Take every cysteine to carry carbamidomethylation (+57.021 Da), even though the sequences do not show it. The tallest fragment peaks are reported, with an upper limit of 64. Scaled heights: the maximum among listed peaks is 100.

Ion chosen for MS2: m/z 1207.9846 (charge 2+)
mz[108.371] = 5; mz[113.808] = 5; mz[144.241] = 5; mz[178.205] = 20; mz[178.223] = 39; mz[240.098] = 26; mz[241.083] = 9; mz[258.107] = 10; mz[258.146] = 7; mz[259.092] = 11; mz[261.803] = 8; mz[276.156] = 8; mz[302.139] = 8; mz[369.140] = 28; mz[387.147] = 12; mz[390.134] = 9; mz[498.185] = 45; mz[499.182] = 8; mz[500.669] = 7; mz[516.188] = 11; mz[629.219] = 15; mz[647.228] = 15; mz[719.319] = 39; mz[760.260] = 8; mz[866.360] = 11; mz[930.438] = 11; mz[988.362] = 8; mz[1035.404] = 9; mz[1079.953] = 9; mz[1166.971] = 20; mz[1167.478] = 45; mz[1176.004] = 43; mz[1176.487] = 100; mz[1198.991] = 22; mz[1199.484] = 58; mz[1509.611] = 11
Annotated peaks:
b2-H2O: 240.098
b2-NH3: 241.083
b2: 258.107
y2-H2O: 258.146
internal-EE: 259.092
y2: 276.156
b3-H2O: 369.140
b3: 387.147
internal-EEM: 390.134
b4-H2O: 498.185
b4-H2O 13C: 499.182
b4: 516.188
b5-H2O: 629.219
b5: 647.228
y6: 719.319
b6-H2O: 760.260
y7: 866.360
y8-CH4SO: 930.438
parent-H2O^2: 1198.991
parent-NH3^2: 1199.484
y12: 1509.611
Top hit: EQEEMMQEQEEKM(+15.99)GEQEEK - 0.98
Chemical formula: C94H151N25O43S3
Monoisotopic mass: 2413.9560 Da
Precursor mass error: -0.5 ppm
Matched intensity: 53%
Bond coverage: 8 of 18
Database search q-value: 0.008
Observed mass: 2413.955 Da
Order taken from the database: E1-Q2, M6-Q7, E8-K12, G14-E17, E18-K19

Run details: Conditions of this sample: run type: standard; material: synthetic tryptic peptide pool. Instrument and fragmentation method: Orbitrap Fusion ETD, HCD. Sample: chemically synthesised peptides.